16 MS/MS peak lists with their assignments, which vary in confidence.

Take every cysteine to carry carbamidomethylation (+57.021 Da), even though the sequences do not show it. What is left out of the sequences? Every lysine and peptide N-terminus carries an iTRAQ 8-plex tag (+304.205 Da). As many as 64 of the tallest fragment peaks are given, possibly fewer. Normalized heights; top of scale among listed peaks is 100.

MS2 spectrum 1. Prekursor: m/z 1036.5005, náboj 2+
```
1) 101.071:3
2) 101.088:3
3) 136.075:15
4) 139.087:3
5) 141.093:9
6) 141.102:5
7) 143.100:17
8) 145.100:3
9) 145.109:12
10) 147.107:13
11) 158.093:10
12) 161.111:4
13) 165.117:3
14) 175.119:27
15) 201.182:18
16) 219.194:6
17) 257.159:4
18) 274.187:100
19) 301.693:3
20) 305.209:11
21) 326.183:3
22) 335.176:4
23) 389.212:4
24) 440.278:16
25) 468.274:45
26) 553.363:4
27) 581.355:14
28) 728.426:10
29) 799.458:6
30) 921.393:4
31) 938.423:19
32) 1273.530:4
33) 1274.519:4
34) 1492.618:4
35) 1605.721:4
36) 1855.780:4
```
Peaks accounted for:
  175.119 y1
  274.187 y2
  389.212 y3
  938.423 y7
  1273.530 y10
  468.274 b1
  581.355 b2
  728.426 b3
  799.458 b4
  158.093 y1-NH3
  257.159 y2-NH3
  921.393 y7-NH3
  440.278 a1
  553.363 a2
  101.071 immonium Q
  136.075 immonium Y
Candidate: YLFAYGN(+0.98)QEYEDVR
How sure: 90%

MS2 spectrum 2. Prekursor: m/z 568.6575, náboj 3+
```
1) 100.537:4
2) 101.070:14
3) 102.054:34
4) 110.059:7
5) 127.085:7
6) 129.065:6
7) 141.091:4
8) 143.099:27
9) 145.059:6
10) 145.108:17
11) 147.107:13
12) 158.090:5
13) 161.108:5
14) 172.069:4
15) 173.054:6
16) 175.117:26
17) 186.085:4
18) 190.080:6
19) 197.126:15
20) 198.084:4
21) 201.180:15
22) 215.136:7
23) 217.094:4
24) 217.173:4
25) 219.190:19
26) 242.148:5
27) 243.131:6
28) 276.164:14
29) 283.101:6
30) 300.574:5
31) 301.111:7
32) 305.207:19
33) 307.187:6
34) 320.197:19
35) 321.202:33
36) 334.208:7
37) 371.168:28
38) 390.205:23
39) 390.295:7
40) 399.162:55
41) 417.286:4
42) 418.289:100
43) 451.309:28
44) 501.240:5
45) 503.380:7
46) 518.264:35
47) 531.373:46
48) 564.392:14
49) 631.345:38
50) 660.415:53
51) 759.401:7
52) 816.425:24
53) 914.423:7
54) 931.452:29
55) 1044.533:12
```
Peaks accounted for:
  175.117 y1
  276.164 y2
  390.205 y3
  518.264 y4
  631.345 y5
  759.401 y6
  816.425 y7
  931.452 y8
  1044.533 y9
  418.289 b1
  531.373 b2
  660.415 b3
  158.090 y1-NH3
  501.240 y4-NH3
  914.423 y8-NH3
  390.295 a1
  503.380 a2
  145.059 int. N(+0.98)G-CO
  173.054 int. N(+0.98)G
  186.085 int. GQ
  215.136 int. LE-CO
  242.148 int. QL
  243.131 int. LE
  301.111 int. N(+0.98)GQ
  101.070 immonium Q
  102.054 immonium E
  305.207 cleaved tag
Candidate: LLELN(+0.98)GQLQNTR
How sure: 90%

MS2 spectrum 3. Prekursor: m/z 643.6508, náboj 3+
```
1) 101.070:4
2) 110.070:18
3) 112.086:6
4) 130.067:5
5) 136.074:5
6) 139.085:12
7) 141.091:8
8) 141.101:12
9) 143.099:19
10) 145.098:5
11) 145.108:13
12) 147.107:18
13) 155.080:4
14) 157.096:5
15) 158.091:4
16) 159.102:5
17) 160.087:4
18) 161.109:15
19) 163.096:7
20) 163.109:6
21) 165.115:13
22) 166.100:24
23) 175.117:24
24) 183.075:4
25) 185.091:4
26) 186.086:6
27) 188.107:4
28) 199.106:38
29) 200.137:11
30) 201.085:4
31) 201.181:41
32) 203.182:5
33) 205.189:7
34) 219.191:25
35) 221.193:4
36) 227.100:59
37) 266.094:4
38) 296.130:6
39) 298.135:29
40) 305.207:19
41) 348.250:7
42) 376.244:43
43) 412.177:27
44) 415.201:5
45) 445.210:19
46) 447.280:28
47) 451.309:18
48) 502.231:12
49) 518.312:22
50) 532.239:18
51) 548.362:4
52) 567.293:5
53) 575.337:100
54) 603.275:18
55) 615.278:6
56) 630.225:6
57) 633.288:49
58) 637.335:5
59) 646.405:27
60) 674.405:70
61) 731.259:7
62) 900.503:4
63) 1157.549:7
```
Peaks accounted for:
  175.117 y1
  630.225 y6
  731.259 y7
  376.244 b1
  447.280 b2
  518.312 b3
  575.337 b4
  674.405 b5
  900.503 b7
  158.091 y1-NH3
  445.210 y5-H3PO4
  532.239 y6-H3PO4
  633.288 y7-H3PO4
  1157.549 y12-H3PO4
  348.250 a1
  298.135 int. PEA
  412.177 int. PEAN
  112.086 immonium R-NH3
  305.207 cleaved tag
Candidate: AAAGVPEANITSGGSS(+79.97)R
How sure: 55%
Competing matches: AAAGVPEANITSGGS(+79.97)SR (40%)

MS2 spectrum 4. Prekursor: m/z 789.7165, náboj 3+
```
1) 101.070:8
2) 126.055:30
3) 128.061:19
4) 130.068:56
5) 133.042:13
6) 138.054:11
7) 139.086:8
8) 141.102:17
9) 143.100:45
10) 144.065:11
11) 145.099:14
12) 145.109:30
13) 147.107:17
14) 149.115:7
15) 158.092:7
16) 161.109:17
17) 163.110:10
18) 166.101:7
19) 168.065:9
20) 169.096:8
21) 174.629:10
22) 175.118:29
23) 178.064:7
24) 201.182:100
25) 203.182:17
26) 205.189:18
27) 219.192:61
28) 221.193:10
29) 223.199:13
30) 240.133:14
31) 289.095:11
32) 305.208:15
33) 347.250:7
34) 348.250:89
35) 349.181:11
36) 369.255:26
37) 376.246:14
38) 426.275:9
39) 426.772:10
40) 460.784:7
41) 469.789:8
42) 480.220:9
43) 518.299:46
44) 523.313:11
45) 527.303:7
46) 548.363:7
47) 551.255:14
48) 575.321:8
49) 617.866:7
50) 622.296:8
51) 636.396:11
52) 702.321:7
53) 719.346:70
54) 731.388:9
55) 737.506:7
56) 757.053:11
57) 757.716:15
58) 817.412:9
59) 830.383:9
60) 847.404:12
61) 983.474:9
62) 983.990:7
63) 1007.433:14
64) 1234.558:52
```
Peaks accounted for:
  175.118 y1
  349.181 y3
  480.220 y4
  551.255 y5
  622.296 y6
  719.346 y7
  847.404 y8
  1007.433 y9
  1234.558 y12
  737.506 b1
  369.255 b1²⁺
  426.275 b2²⁺
  158.092 y1-NH3
  702.321 y7-NH3
  830.383 y8-NH3
  460.784 b3-H3PO4²⁺
  518.299 b4-H3PO4²⁺
  575.321 b6-H3PO4²⁺
  757.053 p-H3PO4³⁺
  240.133 int. PAA
  101.070 immonium Q
  133.042 immonium C(cam)
  305.208 cleaved tag
Candidate: KNS(+79.97)N(+0.98)GGLCQPAAMSSR
How sure: 90%

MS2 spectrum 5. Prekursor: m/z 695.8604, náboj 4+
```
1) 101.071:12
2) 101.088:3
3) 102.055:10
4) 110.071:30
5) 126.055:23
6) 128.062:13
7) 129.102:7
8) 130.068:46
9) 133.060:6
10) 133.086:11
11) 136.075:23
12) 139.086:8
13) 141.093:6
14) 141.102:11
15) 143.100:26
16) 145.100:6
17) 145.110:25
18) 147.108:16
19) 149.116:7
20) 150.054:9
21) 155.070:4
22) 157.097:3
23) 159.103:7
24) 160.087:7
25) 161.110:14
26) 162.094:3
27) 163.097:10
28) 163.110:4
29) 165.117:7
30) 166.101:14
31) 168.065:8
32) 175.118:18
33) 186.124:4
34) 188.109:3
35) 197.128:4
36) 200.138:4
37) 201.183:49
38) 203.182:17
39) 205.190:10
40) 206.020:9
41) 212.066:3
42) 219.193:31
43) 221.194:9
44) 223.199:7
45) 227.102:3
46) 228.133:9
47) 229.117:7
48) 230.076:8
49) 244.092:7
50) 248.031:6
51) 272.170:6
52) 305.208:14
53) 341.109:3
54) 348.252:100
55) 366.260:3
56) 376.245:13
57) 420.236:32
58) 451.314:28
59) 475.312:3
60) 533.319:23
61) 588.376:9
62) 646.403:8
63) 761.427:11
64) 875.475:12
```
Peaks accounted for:
  451.314 y1
  588.376 y2
  420.236 b1
  533.319 b2
  646.403 b3
  761.427 b4
  875.475 b5
  101.071 immonium Q
  102.055 immonium E
  110.071 immonium H
  136.075 immonium Y
  305.208 cleaved tag
Candidate: DILDNLN(+0.98)NQINVEYNDHK
How sure: 15%
Competing matches: DILDNLNN(+0.98)QINVEYNDHK (15%); DILDNLNNQIN(+0.98)VEYNDHK (15%); DILDNLNNQINVEYNDHK at M+1 (15%); something unlisted (40%)

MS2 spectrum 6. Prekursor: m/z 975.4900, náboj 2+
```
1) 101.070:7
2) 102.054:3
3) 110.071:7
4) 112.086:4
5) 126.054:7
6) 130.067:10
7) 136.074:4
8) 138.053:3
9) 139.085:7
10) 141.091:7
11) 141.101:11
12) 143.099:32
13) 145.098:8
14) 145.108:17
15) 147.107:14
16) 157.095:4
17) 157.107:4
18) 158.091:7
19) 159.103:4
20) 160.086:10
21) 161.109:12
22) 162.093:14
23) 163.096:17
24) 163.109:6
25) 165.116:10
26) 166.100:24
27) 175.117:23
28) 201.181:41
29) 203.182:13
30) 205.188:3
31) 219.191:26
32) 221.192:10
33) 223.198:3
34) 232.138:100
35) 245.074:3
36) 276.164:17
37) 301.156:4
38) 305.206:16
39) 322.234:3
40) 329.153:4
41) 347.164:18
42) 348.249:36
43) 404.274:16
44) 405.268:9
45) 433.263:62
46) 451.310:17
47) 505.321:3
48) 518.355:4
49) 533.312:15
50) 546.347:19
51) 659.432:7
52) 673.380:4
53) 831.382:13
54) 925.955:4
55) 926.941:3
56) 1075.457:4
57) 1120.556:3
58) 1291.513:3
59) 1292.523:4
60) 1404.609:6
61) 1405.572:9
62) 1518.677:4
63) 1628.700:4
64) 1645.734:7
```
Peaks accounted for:
  175.117 y1
  232.138 y2
  347.164 y3
  831.382 y7
  1075.457 y9
  1404.609 y12
  433.263 b1
  546.347 b2
  659.432 b3
  157.107 y1-H2O
  158.091 y1-NH3
  329.153 y3-H2O
  405.268 a1
  518.355 a2
  101.070 immonium Q
  102.054 immonium E
  112.086 immonium R-NH3
Candidate: QILSEEDEVQQN(+0.98)GR
How sure: 98%

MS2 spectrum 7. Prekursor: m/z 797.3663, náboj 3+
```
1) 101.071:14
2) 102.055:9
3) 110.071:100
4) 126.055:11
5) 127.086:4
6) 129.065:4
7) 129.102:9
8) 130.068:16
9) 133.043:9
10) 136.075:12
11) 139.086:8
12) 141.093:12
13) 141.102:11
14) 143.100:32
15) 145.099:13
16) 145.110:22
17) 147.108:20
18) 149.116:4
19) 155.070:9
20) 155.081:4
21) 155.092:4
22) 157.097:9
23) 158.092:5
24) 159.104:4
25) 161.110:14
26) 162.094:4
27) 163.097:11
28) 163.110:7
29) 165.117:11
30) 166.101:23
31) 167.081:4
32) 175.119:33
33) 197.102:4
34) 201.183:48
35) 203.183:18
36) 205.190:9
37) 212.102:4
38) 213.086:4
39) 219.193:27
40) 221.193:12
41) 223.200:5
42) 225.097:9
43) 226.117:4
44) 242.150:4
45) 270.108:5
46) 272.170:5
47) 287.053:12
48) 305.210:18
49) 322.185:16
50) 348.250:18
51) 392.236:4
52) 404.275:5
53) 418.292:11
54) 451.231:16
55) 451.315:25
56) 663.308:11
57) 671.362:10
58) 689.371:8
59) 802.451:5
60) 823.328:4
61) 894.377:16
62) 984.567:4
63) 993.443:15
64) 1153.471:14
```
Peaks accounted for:
  175.119 y1
  322.185 y2
  451.231 y3
  226.117 y3²⁺
  663.308 y5
  823.328 y6
  894.377 y7
  993.443 y8
  1153.471 y9
  158.092 y1-NH3
  689.371 b4-H3PO4
  802.451 b5-H3PO4
  102.055 immonium E
  110.071 immonium H
  133.043 immonium C(cam)
  305.210 cleaved tag
Candidate: SS(+79.97)VEILSHCVACPDEFR
How sure: 85%
Competing matches: S(+79.97)SVEILSHCVACPDEFR (10%)

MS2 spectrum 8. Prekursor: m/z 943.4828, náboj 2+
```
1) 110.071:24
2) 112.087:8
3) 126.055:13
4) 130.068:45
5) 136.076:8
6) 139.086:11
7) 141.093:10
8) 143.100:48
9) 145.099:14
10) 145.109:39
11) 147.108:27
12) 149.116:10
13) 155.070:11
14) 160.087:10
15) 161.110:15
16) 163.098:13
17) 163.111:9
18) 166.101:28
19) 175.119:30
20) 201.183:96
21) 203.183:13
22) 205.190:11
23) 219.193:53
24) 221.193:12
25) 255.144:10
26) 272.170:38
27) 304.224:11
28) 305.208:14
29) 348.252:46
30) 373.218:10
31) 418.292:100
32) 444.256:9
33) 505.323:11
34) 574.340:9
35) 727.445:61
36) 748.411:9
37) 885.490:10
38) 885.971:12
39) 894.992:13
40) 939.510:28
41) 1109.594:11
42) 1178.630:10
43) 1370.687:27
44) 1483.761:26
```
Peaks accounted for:
  175.119 y1
  272.170 y2
  373.218 y3
  444.256 y4
  727.445 y7
  939.510 y9
  418.292 b1
  505.323 b2
  255.144 y2-NH3
  1109.594 y11-H3PO4
  1370.687 y14-H3PO4
  574.340 b3-H2O
  748.411 b5-H2O
  112.087 immonium R-NH3
Candidate: LSSSST(+79.97)PDLAVATPR
How sure: 40%
Competing matches: LSSSS(+79.97)TPDLAVATPR (25%); LSS(+79.97)SSTPDLAVATPR (15%); LSSS(+79.97)STPDLAVATPR (15%)

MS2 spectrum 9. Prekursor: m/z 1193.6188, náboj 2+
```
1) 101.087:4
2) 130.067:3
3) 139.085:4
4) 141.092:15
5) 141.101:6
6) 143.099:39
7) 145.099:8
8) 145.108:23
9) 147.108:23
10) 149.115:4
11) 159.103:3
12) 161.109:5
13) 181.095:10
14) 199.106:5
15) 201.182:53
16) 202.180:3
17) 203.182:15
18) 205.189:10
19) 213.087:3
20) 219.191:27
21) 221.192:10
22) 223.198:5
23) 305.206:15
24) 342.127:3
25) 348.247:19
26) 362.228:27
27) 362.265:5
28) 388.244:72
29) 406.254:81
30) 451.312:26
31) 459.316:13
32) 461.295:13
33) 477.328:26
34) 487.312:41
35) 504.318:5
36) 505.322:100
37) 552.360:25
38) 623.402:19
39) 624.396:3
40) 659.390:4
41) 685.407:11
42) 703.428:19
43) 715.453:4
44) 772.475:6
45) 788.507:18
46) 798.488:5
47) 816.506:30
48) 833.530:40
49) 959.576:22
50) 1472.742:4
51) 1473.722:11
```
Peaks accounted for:
  451.312 y1
  552.360 y2
  623.402 y3
  833.530 y5
  406.254 b1
  505.322 b2
  703.428 b4
  816.506 b5
  959.576 y7-H3PO4
  1472.742 y12-H3PO4
  487.312 b2-H2O
  685.407 b4-H2O
  798.488 b5-H2O
  477.328 a2
  788.507 a5
  181.095 int. PT-H2O
  199.106 int. PT
  213.087 int. PD
  342.127 int. PDE
Candidate: TVPTIPDEGN(+0.98)GS(+79.97)PLATK
How sure: 90%

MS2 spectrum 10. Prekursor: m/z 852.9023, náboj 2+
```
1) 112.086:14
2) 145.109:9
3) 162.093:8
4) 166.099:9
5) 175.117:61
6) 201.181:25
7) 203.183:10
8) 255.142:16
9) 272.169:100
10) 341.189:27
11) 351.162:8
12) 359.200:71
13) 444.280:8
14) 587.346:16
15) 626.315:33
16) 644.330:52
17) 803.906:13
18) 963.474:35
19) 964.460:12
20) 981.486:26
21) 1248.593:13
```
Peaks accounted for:
  175.117 y1
  272.169 y2
  359.200 y3
  644.330 y6
  255.142 y2-NH3
  341.189 y3-H2O
  626.315 y6-H2O
  587.346 b3-H3PO4
  803.906 p-H3PO4²⁺
  112.086 immonium R-NH3
Candidate: RGS(+79.97)FGGDGLDSPR
How sure: 80%
Competing matches: something unlisted (20%)

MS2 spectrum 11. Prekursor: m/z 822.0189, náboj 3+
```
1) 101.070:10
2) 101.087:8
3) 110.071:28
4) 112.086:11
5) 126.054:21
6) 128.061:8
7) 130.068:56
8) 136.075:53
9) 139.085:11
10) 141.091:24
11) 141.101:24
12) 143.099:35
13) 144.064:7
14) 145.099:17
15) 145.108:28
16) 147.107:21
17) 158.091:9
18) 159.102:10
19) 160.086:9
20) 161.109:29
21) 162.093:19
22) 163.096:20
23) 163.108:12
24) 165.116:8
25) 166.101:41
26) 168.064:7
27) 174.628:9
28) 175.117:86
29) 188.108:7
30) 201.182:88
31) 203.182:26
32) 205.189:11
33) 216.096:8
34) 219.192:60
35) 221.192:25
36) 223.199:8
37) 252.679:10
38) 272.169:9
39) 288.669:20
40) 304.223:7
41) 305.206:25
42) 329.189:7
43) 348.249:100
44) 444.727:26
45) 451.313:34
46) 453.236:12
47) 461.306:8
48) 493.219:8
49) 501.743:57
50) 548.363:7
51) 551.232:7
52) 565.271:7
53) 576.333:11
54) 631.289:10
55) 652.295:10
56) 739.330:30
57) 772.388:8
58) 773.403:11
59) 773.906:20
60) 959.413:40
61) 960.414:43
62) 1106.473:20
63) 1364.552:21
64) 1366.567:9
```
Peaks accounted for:
  175.117 y1
  565.271 y4
  652.295 y5
  739.330 y6
  959.413 y8
  1106.473 y9
  461.306 b1
  576.333 b2
  288.669 b2²⁺
  453.236 b5²⁺
  158.091 y1-NH3
  773.403 b4-H2O
  444.727 b5-NH3²⁺
  501.743 b6-H2O²⁺
  101.070 immonium Q
  112.086 immonium R-NH3
  136.075 immonium Y
  960.414 y8 iso1
Candidate: RDSQNN(+0.98)GS(+79.97)NFGYSSNFER
How sure: 35%
Competing matches: RDS(+79.97)QNNGSNFGYSSNFER at M+1 (25%); RDSQNNGS(+79.97)NFGYSSNFER at M+1 (20%); RDSQNNGS(+79.97)N(+0.98)FGYSSNFER (10%)

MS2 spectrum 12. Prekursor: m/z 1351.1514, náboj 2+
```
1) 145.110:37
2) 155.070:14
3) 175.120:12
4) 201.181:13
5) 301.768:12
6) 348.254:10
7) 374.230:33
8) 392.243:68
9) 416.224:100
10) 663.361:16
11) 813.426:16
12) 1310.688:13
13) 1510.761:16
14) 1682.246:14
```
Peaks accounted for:
  175.120 y1
  416.224 y4
  392.243 b1
  663.361 b4
  1310.688 y13-H3PO4
  1510.761 y15-H3PO4
  813.426 b6-H2O
Candidate: SPSSPAFNSIPVVSDQSLS(+79.97)PGSR at M+1
How sure: 70%
Competing matches: SPSSPAFNSIPVVSDQS(+79.97)LSPGSR at M+1 (15%); something unlisted (15%)

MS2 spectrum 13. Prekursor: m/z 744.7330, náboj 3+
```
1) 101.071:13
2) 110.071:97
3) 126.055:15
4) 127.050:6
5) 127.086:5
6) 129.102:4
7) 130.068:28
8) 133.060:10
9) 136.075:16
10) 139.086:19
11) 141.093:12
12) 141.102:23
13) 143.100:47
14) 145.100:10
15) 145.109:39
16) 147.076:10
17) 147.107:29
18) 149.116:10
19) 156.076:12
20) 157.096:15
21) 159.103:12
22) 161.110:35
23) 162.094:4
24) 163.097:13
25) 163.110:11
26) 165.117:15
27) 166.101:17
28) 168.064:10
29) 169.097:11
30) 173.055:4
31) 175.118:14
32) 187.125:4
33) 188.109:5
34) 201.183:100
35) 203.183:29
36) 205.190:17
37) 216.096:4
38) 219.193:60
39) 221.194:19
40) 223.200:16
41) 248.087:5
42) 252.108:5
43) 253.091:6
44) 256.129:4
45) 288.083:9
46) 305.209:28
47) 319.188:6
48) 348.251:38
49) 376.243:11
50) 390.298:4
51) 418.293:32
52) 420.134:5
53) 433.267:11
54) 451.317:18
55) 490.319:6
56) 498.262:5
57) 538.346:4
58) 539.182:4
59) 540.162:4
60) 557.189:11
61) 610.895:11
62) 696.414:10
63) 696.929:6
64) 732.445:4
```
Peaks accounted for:
  133.060 y1
  248.087 y2
  420.134 y4
  557.189 y5
  418.293 b1
  490.319 b3²⁺
  610.895 b5²⁺
  288.083 y3-NH3
  539.182 y5-H2O
  540.162 y5-NH3
  538.346 b4-NH3²⁺
  390.298 a1
  101.071 immonium Q
  110.071 immonium H
  305.209 cleaved tag
Candidate: LKELQQNVNHN(+0.98)GDN
How sure: 55%
Competing matches: something unlisted (45%)

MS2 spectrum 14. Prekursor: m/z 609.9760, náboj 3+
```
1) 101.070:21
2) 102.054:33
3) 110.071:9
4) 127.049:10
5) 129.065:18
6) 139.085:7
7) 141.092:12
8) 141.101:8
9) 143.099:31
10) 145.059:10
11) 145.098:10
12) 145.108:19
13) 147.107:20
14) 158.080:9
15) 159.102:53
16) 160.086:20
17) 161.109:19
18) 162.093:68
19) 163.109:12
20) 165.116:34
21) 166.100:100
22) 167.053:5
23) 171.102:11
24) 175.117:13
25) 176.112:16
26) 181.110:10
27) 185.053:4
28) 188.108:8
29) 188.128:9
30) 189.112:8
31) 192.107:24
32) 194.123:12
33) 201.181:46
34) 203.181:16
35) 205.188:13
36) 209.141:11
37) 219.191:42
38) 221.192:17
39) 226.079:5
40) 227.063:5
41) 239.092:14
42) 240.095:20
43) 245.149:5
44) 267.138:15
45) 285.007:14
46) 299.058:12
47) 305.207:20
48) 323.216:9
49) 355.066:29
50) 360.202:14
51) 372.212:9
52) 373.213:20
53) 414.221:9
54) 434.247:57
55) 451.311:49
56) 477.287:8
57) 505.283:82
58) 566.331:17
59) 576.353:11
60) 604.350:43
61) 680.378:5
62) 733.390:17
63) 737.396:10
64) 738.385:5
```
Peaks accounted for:
  451.311 y1
  566.331 y2
  680.378 y3
  737.396 y4
  434.247 b1
  505.283 b2
  604.350 b3
  733.390 b4
  477.287 a2
  576.353 a3
  101.070 immonium Q
  102.054 immonium E
  305.207 cleaved tag
Candidate: EAVEQDN(+0.98)GNDK
How sure: 80%
Competing matches: EAVEQDNGNDK at M+1 (5%); something unlisted (15%)

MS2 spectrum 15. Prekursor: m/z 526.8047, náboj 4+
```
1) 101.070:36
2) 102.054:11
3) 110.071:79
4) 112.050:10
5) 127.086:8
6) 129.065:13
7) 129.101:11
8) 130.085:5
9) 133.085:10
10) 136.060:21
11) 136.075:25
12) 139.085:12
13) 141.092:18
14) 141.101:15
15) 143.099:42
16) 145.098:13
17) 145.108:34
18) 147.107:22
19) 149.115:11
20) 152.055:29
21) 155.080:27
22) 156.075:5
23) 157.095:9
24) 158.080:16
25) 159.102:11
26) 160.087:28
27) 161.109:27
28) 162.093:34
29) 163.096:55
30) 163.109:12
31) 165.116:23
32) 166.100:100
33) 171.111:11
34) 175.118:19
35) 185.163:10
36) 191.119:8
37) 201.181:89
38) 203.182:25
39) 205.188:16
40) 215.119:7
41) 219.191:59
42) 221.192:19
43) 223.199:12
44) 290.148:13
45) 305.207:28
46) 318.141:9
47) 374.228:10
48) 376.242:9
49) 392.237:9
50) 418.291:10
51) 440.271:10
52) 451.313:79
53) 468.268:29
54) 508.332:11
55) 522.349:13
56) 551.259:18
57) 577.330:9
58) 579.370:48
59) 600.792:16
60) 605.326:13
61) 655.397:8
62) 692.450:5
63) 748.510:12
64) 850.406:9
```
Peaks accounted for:
  451.313 y1
  522.349 y2
  579.370 y3
  692.450 y4
  392.237 b1
  850.406 b5
  551.259 b7²⁺
  600.792 b8²⁺
  101.070 immonium Q
  110.071 immonium H
  305.207 cleaved tag
Candidate: SQNTN(+0.98)HNVIVIGAK
How sure: 55%
Competing matches: SQN(+0.98)TNHNVIVIGAK (40%)

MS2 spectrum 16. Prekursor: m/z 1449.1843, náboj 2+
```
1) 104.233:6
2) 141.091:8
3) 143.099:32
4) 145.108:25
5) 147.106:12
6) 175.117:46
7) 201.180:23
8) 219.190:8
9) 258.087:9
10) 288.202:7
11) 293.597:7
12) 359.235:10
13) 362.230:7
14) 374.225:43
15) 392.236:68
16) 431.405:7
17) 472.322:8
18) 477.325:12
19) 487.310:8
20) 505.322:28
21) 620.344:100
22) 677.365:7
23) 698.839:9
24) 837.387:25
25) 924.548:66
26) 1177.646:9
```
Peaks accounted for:
  175.117 y1
  288.202 y2
  359.235 y3
  472.322 y4
  924.548 y9
  392.236 b1
  505.322 b2
  620.344 b3
  677.365 b4
  837.387 b5
  1177.646 y12-H2O
  487.310 b2-H2O
  477.325 a2
  258.087 int. CP
Candidate: SIN(+0.98)GCPCAS(+79.97)PICPSSPAGQVLALR
How sure: 90%

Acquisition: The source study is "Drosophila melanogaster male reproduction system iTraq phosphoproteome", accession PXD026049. In terms of species, the sample is from Drosophila melanogaster. Experimental condition: material: male reproductive system (testis, accessory gland, ejaculatory duct, ejaculatory bulb); extract: TiO2 phosphopeptide enrichment; mixed conditions: Wolbachia wMel-infected and uninfected males, 3 replicates each. Digestion was done with trypsin. Which instrument and fragmentation? Q Exactive HF and HCD.